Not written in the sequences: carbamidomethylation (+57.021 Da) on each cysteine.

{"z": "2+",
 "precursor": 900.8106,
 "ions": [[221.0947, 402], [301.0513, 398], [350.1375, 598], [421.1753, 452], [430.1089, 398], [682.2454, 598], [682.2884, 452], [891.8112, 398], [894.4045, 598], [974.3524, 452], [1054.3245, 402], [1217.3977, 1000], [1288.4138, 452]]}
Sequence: YGEYAYY[+79.9663]EYEY[+79.9663]K (less likely); alternatively YGEYAYY[+79.9663]EY[+79.9663]EYK (less likely); alternatively YGEYAY[+79.9663]YEY[+79.9663]EYK (less likely); alternatively YGEYAY[+79.9663]YEYEY[+79.9663]K (less likely)
The doubt is over which residue is modified.
Observed mass: 1799.607 Da
Peaks accounted for, taking the likeliest candidate: 221.0947 (b2), 350.1375 (b3), 421.1753 (internal GEYA), 682.2454 (y4), 891.8112 (precursor-H2O++), 1054.3245 (y6), 1217.3977 (y7), 1288.4138 (y8)

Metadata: Sample: Klebsiella pneumoniae. Recorded for this sample: extract: phosphopeptide enrichment. Cleaved with trypsin. Which instrument? TripleTOF 5600.